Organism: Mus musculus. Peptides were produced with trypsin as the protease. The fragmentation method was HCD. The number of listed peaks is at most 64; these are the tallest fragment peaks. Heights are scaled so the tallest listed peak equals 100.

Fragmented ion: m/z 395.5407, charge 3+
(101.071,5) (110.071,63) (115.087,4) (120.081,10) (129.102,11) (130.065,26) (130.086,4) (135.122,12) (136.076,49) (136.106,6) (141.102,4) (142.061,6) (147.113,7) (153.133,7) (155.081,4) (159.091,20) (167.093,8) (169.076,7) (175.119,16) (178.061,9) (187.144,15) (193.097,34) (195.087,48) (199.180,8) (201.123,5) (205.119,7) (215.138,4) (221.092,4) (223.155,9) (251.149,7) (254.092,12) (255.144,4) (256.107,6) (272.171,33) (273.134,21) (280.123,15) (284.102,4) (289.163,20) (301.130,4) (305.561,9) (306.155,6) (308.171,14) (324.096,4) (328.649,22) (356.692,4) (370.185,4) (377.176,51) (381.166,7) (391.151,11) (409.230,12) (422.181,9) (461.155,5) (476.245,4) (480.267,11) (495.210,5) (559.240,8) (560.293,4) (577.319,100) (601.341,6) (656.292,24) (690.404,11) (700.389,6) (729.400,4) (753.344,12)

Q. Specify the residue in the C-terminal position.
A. R, that is, arginine.

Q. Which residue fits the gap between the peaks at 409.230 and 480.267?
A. Subtraction gives 71.037, which matches the residue mass of alanine (A) (71.037).

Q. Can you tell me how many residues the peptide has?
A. Residues: 10.

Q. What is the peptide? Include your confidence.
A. NWGHIPAHPR
Certainty: almost certain, 99%

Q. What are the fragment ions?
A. {"imm. H": 110.071, "imm. W": 159.091, "y1": 175.119, "y3 2+": 205.119, "y2-NH3": 255.144, "y2": 272.171, "a2": 273.134, "b2-NH3": 284.102, "y5 2+": 289.163, "b2": 301.130, "PAH internal": 306.155, "GHI internal": 308.171, "WGH internal": 381.166, "y3": 409.230, "y4": 480.267, "b4": 495.210, "y5-NH3": 560.293, "y5": 577.319, "y6": 690.404}

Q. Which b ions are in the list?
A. b2 and b4.

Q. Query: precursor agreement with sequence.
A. Since the calculated m/z is 395.5406, the error works out to +0.3 ppm.

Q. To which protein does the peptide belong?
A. Basement membrane-specific heparan sulfate proteoglycan core protein (Hspg2, Q05793), residues 443 to 452.

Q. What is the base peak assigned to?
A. The ion observed at m/z 577.319 is y5. It represents the last 5 residues (PAHPR), charge 1+.